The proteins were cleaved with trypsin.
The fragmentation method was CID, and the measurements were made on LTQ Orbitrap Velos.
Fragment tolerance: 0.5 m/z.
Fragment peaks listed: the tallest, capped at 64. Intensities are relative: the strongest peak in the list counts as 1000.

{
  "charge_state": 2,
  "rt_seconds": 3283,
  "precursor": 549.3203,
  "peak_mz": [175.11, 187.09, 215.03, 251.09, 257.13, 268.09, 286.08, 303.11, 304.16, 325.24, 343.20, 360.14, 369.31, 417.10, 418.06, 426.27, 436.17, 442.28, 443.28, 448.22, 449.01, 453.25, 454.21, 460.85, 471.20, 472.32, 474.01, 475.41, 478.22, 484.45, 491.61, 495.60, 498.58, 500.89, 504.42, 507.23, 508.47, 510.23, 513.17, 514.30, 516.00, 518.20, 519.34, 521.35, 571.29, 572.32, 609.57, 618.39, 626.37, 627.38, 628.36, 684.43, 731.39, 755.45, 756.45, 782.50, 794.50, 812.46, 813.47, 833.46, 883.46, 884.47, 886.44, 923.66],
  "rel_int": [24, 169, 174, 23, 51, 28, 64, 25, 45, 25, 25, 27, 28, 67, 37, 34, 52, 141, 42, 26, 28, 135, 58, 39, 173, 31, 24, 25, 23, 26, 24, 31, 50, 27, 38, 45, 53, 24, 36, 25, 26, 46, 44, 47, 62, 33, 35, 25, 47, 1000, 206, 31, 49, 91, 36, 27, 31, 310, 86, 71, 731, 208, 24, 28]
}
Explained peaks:
175.11 → y1 +R
304.16 → y2 +E
627.38 → y5 +PLL
755.45 → y6 +Q
812.46 → y7 +G
883.46 → y8 +A
442.28 → y8^2
215.03 → b2 +TL
343.20 → b4 +AG
471.20 → b5 +Q
268.09 → b3-H2O
325.24 → b4-H2O
453.25 → b5-H2O
187.09 → a2
472.32 → b5 M+1
628.36 → y5 M+1
756.45 → y6 M+1
813.47 → y7 M+1
884.47 → y8 M+1
Top candidate: TLAGQPLLER [near certain, 99%]
Formula: C48H84N14O15
Calculated mass: 1096.6241 Da
Share of listed intensity explained: 68%
Backbone bonds with an ion: 6 of 9
Observed mass: 1096.626 Da
Order not shown by the fragments: T1-L2, P6-L8